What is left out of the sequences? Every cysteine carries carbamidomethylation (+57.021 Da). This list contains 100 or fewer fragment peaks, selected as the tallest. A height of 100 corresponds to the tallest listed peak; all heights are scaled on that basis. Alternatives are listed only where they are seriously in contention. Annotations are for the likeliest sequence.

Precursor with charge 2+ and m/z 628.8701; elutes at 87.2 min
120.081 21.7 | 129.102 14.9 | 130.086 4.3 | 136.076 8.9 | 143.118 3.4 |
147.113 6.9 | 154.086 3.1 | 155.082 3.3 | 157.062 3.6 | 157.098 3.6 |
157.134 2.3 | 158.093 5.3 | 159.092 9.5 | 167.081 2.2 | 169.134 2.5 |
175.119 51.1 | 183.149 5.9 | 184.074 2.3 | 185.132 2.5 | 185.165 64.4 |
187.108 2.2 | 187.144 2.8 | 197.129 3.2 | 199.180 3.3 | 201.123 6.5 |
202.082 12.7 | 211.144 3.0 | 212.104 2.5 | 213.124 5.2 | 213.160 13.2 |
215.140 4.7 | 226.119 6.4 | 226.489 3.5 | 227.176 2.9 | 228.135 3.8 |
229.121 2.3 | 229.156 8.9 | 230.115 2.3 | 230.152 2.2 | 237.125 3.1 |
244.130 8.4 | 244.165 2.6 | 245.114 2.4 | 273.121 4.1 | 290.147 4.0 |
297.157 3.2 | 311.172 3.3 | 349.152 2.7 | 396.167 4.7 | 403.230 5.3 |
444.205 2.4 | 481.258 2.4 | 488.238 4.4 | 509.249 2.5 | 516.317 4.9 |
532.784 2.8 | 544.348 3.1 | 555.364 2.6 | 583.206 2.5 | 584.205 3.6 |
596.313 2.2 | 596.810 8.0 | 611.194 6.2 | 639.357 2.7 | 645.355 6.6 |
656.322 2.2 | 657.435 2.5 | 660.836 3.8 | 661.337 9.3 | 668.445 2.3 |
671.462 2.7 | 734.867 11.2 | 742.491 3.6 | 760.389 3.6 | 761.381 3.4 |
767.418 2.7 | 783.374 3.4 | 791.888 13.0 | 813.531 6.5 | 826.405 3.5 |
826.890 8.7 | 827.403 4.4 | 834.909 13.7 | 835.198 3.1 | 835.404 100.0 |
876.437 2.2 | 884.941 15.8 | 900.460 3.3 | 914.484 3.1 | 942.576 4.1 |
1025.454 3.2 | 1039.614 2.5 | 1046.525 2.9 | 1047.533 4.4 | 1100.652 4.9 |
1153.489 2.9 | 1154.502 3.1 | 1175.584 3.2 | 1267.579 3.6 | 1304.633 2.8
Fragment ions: 175.119 y1; 671.462 y6; 742.491 y7; 813.531 y8; 942.576 y9; 1100.652 y11; 157.098 b1; 244.130 b2; 444.205 b4; 158.093 y1-NH3; 226.119 b2-H2O; 297.157 b3-H2O; 129.102 a1
Sequences that fit: {"[Carbamyl]-ISAEAALAALKR": "85%", "other": "15%"}
Modifications: carbamylation on the N-terminus
Elemental formula: C54H97N17O17
Theoretical neutral mass: 1255.7248 Da
Explained intensity: 17%
Bond coverage: 7 of 11
Protein: Glycylpeptide N-tetradecanoyltransferase (NMT1, A0ABP0CF28)
Position in protein: 130-141
Residues the ladder does not order: L7-K11

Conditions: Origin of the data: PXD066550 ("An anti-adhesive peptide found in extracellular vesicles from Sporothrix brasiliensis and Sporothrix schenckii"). Organism(s): Sporothrix sp. Proteolysis was carried out with trypsin. Fragmentation by HCD; spectra measured on Orbitrap Exploris 480.